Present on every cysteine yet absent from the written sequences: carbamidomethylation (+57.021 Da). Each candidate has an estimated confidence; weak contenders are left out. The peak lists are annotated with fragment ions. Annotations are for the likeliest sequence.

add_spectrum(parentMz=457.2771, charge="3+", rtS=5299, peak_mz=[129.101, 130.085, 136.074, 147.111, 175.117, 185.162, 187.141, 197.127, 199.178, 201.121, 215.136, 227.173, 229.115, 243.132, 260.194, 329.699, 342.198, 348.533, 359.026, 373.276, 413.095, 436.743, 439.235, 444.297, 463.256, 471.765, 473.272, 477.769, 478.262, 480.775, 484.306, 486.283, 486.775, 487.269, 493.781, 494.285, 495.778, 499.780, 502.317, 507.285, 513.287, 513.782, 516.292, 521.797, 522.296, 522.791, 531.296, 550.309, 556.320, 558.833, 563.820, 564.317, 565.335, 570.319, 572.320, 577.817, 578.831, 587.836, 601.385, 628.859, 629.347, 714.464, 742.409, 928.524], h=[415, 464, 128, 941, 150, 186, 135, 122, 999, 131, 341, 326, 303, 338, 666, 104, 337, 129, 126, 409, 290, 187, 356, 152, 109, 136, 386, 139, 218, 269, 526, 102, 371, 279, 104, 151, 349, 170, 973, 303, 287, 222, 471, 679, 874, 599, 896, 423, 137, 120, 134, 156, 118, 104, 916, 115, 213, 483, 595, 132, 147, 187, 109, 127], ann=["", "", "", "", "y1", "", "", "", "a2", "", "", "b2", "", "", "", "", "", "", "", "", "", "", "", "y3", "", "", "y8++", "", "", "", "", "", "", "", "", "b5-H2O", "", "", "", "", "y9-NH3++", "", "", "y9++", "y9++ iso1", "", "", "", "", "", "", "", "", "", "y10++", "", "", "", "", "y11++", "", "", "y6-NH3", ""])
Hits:
- LITPSVLSDRLR (99%)
Elemental formula: C60H108N18O18
Monoisotopic mass: 1368.8089 Da
Matched intensity: 25%
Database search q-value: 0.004
Observed mass: 1368.809 Da

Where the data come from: RNA-centric pull-down of plant proteins with RNA fragment baits; proteomic LC-MS/MS on an Orbitrap Exploris 480. Experimental condition: organism: Nicotiana benthamiana. The protease used was trypsin. The instrument was Orbitrap Exploris 480, and the fragmentation method was HCD.